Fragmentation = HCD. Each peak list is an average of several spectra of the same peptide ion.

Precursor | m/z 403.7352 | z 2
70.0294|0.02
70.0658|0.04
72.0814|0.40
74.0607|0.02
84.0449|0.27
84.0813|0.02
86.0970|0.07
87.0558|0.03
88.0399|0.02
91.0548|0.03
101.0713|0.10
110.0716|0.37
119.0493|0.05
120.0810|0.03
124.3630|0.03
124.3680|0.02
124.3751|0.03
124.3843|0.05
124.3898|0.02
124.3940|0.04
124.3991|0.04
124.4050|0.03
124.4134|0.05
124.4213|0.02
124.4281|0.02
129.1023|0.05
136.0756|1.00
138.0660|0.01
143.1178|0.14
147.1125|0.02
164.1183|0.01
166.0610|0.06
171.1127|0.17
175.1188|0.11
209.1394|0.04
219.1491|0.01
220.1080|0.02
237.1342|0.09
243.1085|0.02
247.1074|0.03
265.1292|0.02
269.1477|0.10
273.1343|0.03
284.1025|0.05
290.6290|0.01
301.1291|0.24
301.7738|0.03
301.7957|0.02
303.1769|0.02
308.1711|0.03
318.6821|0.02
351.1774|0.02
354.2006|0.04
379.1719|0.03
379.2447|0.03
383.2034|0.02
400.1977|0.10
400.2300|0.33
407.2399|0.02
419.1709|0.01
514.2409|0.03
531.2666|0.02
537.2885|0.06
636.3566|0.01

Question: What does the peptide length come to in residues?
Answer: Residue count: 7.

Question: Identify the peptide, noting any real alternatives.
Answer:
1. VAVHPQR, near certain, 99%

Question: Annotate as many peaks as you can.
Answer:
immonium P	70.07
immonium V	72.08
immonium Q-NH3	84.04
immonium Q	101.07
immonium H	110.07
a2	143.12
b2	171.11
y1	175.12
y4^2	269.15
y2	303.18
int(AVH)	308.17
y5^2	318.68
y6^2	354.20
a4	379.24
y3-NH3	383.20
y3	400.23
b4	407.24
y4	537.29
y5	636.36

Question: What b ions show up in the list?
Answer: b2 and b4.